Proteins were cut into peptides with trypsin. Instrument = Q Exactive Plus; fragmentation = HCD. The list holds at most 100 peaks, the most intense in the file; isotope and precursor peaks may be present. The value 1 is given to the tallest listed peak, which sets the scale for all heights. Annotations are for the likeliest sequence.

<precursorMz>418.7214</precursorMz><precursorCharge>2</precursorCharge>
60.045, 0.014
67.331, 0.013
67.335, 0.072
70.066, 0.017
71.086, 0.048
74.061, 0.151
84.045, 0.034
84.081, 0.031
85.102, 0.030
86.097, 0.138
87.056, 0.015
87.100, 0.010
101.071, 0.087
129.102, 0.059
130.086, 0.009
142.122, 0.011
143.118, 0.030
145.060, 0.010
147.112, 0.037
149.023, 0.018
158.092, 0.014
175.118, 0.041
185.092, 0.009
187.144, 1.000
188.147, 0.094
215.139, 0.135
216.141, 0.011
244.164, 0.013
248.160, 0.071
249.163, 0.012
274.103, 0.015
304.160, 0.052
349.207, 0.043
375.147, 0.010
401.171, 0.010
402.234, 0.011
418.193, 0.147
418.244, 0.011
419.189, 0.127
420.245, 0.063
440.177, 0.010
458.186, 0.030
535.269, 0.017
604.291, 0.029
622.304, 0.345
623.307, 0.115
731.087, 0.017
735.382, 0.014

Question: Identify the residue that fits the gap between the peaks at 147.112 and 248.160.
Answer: For a gap of 101.048, the match is threonine (T), with residue mass 101.048.

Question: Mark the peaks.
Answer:
| m/z | ion |
|---|---|
| 60.045 | imm S |
| 74.061 | a1 |
| 84.081 | imm K-NH3 |
| 86.097 | imm L/I |
| 87.100 | imm L/I isotope |
| 129.102 | y1-H2O |
| 130.086 | y1-NH3 |
| 147.112 | y1 |
| 187.144 | a2 |
| 188.147 | a2 isotope |
| 215.139 | b2 |
| 216.141 | b2 isotope |
| 248.160 | y2 |
| 249.163 | y2 isotope |
| 274.103 | internal SDA |
| 349.207 | y3 |
| 375.147 | internal SDAT |
| 402.234 | y4-H2O |
| 535.269 | y5 |
| 604.291 | y6-H2O |
| 622.304 | y6 |
| 623.307 | y6 isotope |
| 735.382 | y7 |

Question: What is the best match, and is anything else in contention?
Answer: TLSDATTK, confident

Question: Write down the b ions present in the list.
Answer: b2.

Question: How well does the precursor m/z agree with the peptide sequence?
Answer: The m/z calculates to 418.7216, so the error is -0.6 ppm.